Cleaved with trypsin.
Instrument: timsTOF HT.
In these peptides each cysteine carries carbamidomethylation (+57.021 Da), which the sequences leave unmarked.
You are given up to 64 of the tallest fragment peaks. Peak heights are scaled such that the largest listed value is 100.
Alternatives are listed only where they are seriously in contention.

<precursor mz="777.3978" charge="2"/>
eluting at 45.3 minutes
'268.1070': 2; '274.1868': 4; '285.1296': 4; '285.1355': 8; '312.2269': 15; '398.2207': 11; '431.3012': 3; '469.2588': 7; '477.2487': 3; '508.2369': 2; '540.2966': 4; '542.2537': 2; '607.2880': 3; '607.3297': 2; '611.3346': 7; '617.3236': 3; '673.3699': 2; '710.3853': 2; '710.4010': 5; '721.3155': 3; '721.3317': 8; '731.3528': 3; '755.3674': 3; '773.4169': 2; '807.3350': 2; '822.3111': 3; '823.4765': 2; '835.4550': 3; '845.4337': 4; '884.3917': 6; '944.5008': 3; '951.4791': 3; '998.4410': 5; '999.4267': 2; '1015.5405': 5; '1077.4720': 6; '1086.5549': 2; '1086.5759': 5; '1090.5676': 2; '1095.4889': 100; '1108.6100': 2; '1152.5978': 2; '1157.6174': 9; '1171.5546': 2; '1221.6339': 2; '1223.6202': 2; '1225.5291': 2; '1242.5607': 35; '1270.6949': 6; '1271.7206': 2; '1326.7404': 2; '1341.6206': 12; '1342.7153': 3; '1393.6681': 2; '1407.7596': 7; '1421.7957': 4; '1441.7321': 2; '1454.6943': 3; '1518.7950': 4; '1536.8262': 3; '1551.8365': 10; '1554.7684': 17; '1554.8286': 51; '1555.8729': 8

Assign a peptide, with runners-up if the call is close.
VIVFPNYNMSDVR, secure

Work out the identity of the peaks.
274.1868 y2 | 607.2880 y5 | 721.3317 y6 | 884.3917 y7 | 998.4410 y8 | 1095.4889 y9 | 1242.5607 y10 | 1341.6206 y11 | 1454.6943 y12 | 312.2269 b3 | 1077.4720 y9-18 | 1225.5291 y10-17

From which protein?
Bacterial surface antigen (D15) domain-containing protein (D1632_16890, A0A3M7L708), residues 258 to 270.